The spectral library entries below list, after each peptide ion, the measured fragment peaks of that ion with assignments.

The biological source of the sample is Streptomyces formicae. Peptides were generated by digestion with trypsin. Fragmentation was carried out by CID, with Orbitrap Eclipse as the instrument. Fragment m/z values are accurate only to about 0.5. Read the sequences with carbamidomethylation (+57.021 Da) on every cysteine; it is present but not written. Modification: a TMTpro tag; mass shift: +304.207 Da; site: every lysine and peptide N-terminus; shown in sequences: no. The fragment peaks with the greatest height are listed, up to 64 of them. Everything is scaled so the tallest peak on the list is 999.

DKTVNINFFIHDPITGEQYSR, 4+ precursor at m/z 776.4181
514.4 290; 526.8 79 (b(4)++); 553.2 36 (y(4)+); 574.6 33; 584.3 61; 637.4 105;
640.4 46; 641.1 36; 646.6 116 (y(16)+++ or b(11)+++); 647.1 37; 651.8 156 (y(11)++); 652.5 40;
661.2 33; 679.1 67; 679.4 46; 685.0 999; 685.4 695 (b(12)+++); 685.7 433;
697.2 52; 697.6 105 (b(7)++); 698.0 44; 698.5 60; 708.1 34; 717.6 33;
738.9 42; 739.3 34 (y(6)+); 748.9 57; 749.3 39; 750.3 64; 756.9 58;
761.7 33; 762.3 53; 808.3 32; 840.4 94 (y(7)+); 844.5 391 (b(9)++); 845.1 211;
845.5 125; 845.9 54; 850.8 71; 851.2 36; 887.4 42; 892.4 41;
901.0 265 (b(10)++); 901.5 198; 902.0 50; 948.5 47; 949.7 40; 978.5 43;
981.9 272; 982.5 95; 982.8 123; 983.2 98; 983.5 138; 1027.0 50 (b(12)++);
1027.6 60; 1028.5 35; 1050.5 919 (y(9)+); 1051.1 60; 1051.6 405; 1052.6 34;
1165.6 225 (y(10)+); 1166.5 120 (y(10)+ M+1); 1302.6 99 (y(11)+); 1303.5 70 (y(11)+ M+1)
Confidence in the match: 0.99

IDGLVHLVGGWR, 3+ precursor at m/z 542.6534
175.1 27 (y(1)+); 251.1 47; 387.3 56; 404.2 61; 412.7 575 (y(7)++); 413.2 153;
418.2 76; 456.2 56; 462.2 76; 462.7 32; 469.8 67; 470.3 999 (b(6)++);
470.8 305; 475.2 384 (y(4)+); 476.2 56 (y(4)+ M+1); 483.3 59; 483.9 51; 486.2 39;
493.5 223; 512.9 50; 516.4 35; 526.2 27; 526.8 611 (b(7)++); 527.4 163;
532.4 59; 533.3 297 (b(2)+); 534.3 35 (b(2)+ M+1); 536.7 36; 570.3 30; 574.3 737 (y(5)+);
575.3 188 (y(5)+ M+1); 576.4 231 (b(8)++); 576.9 75; 590.3 62 (b(3)+); 604.9 69; 605.4 54;
606.3 26; 619.8 31; 620.3 25; 633.5 28 (b(10)++); 660.4 82; 661.6 29;
669.8 29; 687.4 519 (y(6)+); 688.4 167 (y(6)+ M+1); 703.5 263 (b(4)+); 704.5 64 (b(4)+ M+1); 712.4 28;
726.4 31 (b(11)++); 726.9 31; 734.8 28; 735.3 42; 735.8 96; 736.4 85;
752.5 26; 753.0 25; 802.5 589 (b(5)+); 803.5 158 (b(5)+ M+1); 807.5 60; 808.5 47;
818.5 34; 819.6 29; 824.4 274 (y(7)+); 825.4 100 (y(7)+ M+1)
Confidence in the match: 0.99

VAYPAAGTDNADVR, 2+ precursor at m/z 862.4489
274.2 274 (y(2)+); 376.3 112 (a(1)+); 404.3 320 (b(1)+); 475.3 325 (b(2)+); 574.3 336 (y(5)+); 576.0 67;
610.4 100 (a(3)+); 638.4 643 (b(3)+); 639.1 53; 676.4 84; 689.4 51 (y(6)+); 767.8 57;
778.4 57 (a(5)+); 790.5 61 (y(7)+); 798.2 72; 798.6 60; 803.4 72; 806.5 82 (b(5)+);
809.9 109; 813.4 179; 814.2 89; 818.3 104; 821.4 100; 827.5 133;
830.4 121 (y(8)-NH3+); 831.4 129; 834.6 88; 835.8 90; 836.3 89; 840.3 103;
843.5 88; 844.5 717; 845.3 74; 847.4 147 (y(8)+); 853.4 175 (precursor-H2O++); 880.6 88;
918.4 51 (y(9)+); 989.4 56 (y(10)+); 1086.5 999 (y(11)+); 1087.5 159 (y(11)+ M+1); 1150.6 385 (b(9)+); 1151.6 62 (b(9)+ M+1);
1204.5 75; 1213.1 65; 1214.1 83; 1214.6 74; 1215.1 52; 1215.6 71;
1249.5 334 (y(12)+); 1250.6 59 (y(12)+ M+1); 1320.6 672 (y(13)+); 1321.6 109 (y(13)+ M+1); 1450.7 921 (b(12)+); 1451.6 147 (b(12)+ M+1);
1494.7 92; 1549.8 156 (b(13)+); 1562.7 111; 1563.7 414; 1564.7 170; 1565.7 154;
1566.7 411; 1567.8 274; 1568.7 370; 1569.8 235
Confidence in the match: 0.99

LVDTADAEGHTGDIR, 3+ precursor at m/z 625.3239
271.1 12; 288.2 504 (y(2)+); 289.1 52; 349.6 12; 378.1 17; 393.7 19;
402.7 12; 403.2 13; 418.3 20 (b(1)+); 451.2 16; 460.3 52 (y(4)+); 478.3 53 (y(9)++);
495.8 13; 504.2 32; 517.3 33 (b(2)+); 531.2 17; 535.8 18; 561.3 42 (y(5)+);
562.2 10 (y(5)+ M+1); 600.5 15; 600.9 12; 607.2 19; 612.7 16; 613.4 22;
632.4 79 (b(3)+); 633.3 11 (b(3)+ M+1); 643.3 21; 657.4 69 (b(10)++); 668.3 15; 698.4 27 (y(6)+);
707.8 43 (b(11)++); 708.4 15; 719.4 17; 733.5 19; 755.4 74 (y(7)+); 756.4 15 (y(7)+ M+1);
758.3 16; 758.8 14; 784.9 142 (b(13)-H2O++); 785.4 94; 793.9 999 (b(13)++); 794.4 736;
795.1 30; 804.4 22 (b(5)+); 850.4 19; 850.9 13; 858.5 12; 859.0 23;
859.4 20; 859.9 12; 860.4 13; 884.4 32 (y(8)+); 885.5 12 (y(8)+ M+1); 919.5 75 (b(6)+);
920.5 15 (b(6)+ M+1); 955.4 26 (y(9)+); 990.5 22 (b(7)+); 1119.6 37 (b(8)+); 1120.6 14 (b(8)+ M+1); 1176.6 24 (b(9)+);
1177.6 11 (b(9)+ M+1)
Confidence in the match: 0.99